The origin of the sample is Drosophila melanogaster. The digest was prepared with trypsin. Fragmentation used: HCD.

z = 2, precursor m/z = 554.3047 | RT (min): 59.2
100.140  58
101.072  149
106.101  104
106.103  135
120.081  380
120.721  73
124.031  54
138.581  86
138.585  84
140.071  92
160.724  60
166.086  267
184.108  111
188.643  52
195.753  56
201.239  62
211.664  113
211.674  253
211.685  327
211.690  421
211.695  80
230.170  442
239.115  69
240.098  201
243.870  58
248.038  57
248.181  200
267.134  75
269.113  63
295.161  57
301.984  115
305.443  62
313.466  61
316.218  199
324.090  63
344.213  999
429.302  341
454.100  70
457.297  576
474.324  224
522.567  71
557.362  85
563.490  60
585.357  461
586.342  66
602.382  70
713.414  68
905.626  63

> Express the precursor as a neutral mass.
1106.595 Da, calculated as (m/z − 1.00728) × 2.

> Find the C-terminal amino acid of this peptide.
F (phenylalanine).

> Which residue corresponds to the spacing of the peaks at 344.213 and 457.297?
The distance between the peaks is 113.084, which fits the residue mass of leucine or isoleucine (L/I), 113.084.

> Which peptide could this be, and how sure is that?
(tmt)-NLQQQTF - 0.99

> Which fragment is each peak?
101.072 immonium Q | 120.081 immonium F | 166.086 y1+ | 230.170 whole tag | 267.134 y2+ | 316.218 a1+ | 344.213 b1+ | 429.302 a2+ | 457.297 b2+ | 557.362 a3+ | 585.357 b3+ | 713.414 b4+